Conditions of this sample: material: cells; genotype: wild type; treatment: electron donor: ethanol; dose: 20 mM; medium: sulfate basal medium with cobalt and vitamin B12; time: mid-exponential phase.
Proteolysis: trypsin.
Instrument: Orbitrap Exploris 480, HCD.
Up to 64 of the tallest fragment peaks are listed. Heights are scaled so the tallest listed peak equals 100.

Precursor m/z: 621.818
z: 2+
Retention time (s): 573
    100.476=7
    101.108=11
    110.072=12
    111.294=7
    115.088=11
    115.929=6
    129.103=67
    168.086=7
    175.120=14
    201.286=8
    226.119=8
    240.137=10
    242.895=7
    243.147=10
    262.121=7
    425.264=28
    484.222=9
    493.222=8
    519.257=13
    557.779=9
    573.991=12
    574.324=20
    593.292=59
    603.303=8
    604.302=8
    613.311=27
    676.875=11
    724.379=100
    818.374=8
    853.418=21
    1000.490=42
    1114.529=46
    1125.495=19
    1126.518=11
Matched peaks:
  101.11 a1
  110.07 imm(H)
  175.12 y1
  226.12 b2-NH3
  243.15 b2
  262.12 internal-NF
  425.26 y3
  519.26 b4
  613.31 precursor-NH3^2
  724.38 y6
  818.37 b7
  853.42 y7
  1000.49 y8
  1114.53 y9
Best candidate: KNFEPSDHLR - confident
Chemical formula: C54H83N17O17
Share of listed intensity explained: 53%
Backbone bonds with an ion: 6 of 9
Cleavage: one end was not made by the enzyme